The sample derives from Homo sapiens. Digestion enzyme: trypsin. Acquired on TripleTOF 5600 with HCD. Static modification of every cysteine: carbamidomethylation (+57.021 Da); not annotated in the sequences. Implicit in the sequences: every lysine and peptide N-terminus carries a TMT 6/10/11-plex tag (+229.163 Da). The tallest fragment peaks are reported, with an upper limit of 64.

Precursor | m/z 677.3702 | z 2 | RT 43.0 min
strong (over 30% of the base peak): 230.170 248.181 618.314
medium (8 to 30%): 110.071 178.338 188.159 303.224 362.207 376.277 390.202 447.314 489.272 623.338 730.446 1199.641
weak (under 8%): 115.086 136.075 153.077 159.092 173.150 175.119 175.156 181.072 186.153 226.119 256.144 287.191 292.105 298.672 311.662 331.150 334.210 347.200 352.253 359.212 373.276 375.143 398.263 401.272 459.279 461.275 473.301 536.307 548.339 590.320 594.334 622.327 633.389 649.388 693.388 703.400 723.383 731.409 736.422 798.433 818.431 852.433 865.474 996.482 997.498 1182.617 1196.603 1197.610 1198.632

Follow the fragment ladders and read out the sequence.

For precursor m/z 677.3702 and charge 2+: neutral mass 1352.726 Da.

With water plus a proton (19.018) as the starting point, the y ladder from the C-terminus reads:
y1 376.277: +357.259 = K(+229.16)
y2 536.307: +160.030 = C(+57.02)
y3 623.338: +87.031 = S
y4 736.422: +113.084 = L/I
y5 865.474: +129.052 = E
End of the y ladder to MH+: 488.26 = maybe C(+57.02) + V, or M + Q, after taking off the terminal +229.16; order not shown

In the b series, reading runs from the N-terminus and begins at a proton (1.007):
b1 390.202: +389.195 = C(+57.02) with the terminal +229.16
b2 489.272: +99.070 = V
b3 618.314: +129.042 = E
b4 731.409: +113.095 = L/I
b5 818.431: +87.022 = S
(MH+ - H2O) less the final b ion: 517.29 = maybe C(+57.02) + K(+229.16); order not shown

The peptide comes out as CVEISCK, calculated mass 1352.720 Da. The masses do not tell L from I, so that choice is not read from the ladders.

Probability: 0.99
Assigned peaks:
230.170: tag ion
362.207: a1
376.277: y1
390.202: b1
461.275: a2
489.272: b2
536.307: y2
590.320: a3
618.314: b3
623.338: y3
703.400: a4
731.409: b4
736.422: y4
818.431: b5
865.474: y5